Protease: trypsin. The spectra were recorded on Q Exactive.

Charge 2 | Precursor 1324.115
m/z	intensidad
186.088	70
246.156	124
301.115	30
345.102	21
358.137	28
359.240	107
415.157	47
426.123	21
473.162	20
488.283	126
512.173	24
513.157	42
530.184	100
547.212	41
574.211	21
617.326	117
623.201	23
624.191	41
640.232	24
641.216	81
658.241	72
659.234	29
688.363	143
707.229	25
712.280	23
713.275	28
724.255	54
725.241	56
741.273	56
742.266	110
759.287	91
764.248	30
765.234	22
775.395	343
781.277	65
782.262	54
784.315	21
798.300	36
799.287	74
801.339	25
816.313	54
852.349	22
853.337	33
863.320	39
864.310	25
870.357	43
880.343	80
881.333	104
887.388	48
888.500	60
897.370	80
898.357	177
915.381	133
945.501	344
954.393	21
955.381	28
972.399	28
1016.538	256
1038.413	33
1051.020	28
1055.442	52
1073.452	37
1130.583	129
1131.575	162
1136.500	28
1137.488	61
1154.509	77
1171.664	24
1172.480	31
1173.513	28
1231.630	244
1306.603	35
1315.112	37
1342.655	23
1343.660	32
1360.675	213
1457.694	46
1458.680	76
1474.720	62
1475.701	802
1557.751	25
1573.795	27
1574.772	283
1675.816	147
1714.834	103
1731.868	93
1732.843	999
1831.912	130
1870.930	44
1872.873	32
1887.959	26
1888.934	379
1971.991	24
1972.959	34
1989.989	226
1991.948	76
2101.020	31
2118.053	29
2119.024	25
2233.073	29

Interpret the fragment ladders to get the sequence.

Precursor record: m/z 1324.115 | charge 2+ | neutral mass 2646.215 Da.

y ions: C-terminus first, starting mass water plus a proton (19.018):
y2 246.156: +227.138 = a gap (could be A + R, or L/I + N, or Q + V, in either order)
y3 359.240: +113.084 = L/I
y4 488.283: +129.043 = E
y5 617.326: +129.043 = E
y6 688.363: +71.037 = A
y7 775.395: +87.032 = S
y9 945.501: +170.106 = a gap (could be A + V, or G + L/I, in either order)
y10 1016.538: +71.037 = A
y11 1130.583: +114.045 = N
y12 1231.630: +101.047 = T
y13 1360.675: +129.045 = E
y14 1475.701: +115.026 = a gap consistent with D
y15 1574.772: +99.071 = V
y16 1675.816: +101.044 = T
y17 1732.843: +57.027 = G
y18 1831.912: +99.069 = V
y19 1888.934: +57.022 = G
y20 1989.989: +101.055 = T
y22 2233.073: +243.084 = a gap (could be D + Q, or E + N, or G + W, in either order)
Gap from the last y ion to MH+: 414.15 = a gap (residues unknown)

b ions, from the N-terminus, starting at a proton (1.007):
b2 186.088: +185.081 = a gap (could be A + N, or G + Q, in either order)
b3 301.115: +115.027 = D
b4 415.157: +114.042 = N
b5 530.184: +115.027 = D
b6 658.241: +128.057 = Q
b7 759.287: +101.046 = T
b8 816.313: +57.026 = G
b9 915.381: +99.068 = V
b10 972.399: +57.018 = G
b11 1073.452: +101.053 = T

Reading, N- to C-terminus: {185.081}DNDQTGVGTV{115.026}ETNA{170.106}SAEEL{227.138} (unresolved stretches are given as masses). Leu and Ile weigh the same, so both are written L.

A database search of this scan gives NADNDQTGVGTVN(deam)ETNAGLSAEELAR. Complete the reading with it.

The gap of 185.081 is NA, calculated 185.080.
The gap of 115.026 is N(deam), calculated 115.027.
The gap of 170.106 is GL, calculated 170.106.
The gap of 227.138 is AR, calculated 227.138.
Total: 2646.201 Da calculated, 2646.215 Da from the precursor.

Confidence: near certain
Explained peaks: [(246.156, "y2 +AR"), (359.240, "y3 +L"), (488.283, "y4 +E"), (617.326, "y5 +E"), (688.363, "y6 +A"), (775.395, "y7 +S"), (945.501, "y9 +GL"), (1016.538, "y10 +A"), (1130.583, "y11 +N"), (1231.630, "y12 +T"), (1360.675, "y13 +E"), (1475.701, "y14 +N(deam)"), (1574.772, "y15 +V"), (1675.816, "y16 +T"), (1732.843, "y17 +G"), (1831.912, "y18 +V"), (1888.934, "y19 +G"), (1989.989, "y20 +T"), (2233.073, "y22 +DQ"), (186.088, "b2 +NA"), (301.115, "b3 +D"), (415.157, "b4 +N"), (530.184, "b5 +D"), (658.241, "b6 +Q"), (759.287, "b7 +T"), (816.313, "b8 +G"), (915.381, "b9 +V"), (972.399, "b10 +G"), (1073.452, "b11 +T"), (1342.655, "y13-H2O"), (1457.694, "y14-H2O"), (1458.680, "y14-NH3"), (1557.751, "y15-NH3"), (1714.834, "y17-H2O"), (1870.930, "y19-H2O"), (1972.959, "y20-NH3"), (2101.020, "y21-NH3"), (512.173, "b5-H2O"), (513.157, "b5-NH3"), (640.232, "b6-H2O"), (641.216, "b6-NH3"), (742.266, "b7-NH3"), (798.300, "b8-H2O"), (799.287, "b8-NH3"), (897.370, "b9-H2O"), (898.357, "b9-NH3"), (954.393, "b10-H2O"), (955.381, "b10-NH3"), (1055.442, "b11-H2O"), (1154.509, "b12-H2O"), (887.388, "a9"), (1315.112, "parent-H2O²⁺"), (345.102, "internal DND"), (358.137, "internal NDQ"), (473.162, "internal DNDQ"), (659.234, "b6 iso1"), (1131.575, "y11 iso1"), (1343.660, "y13-H2O iso1")]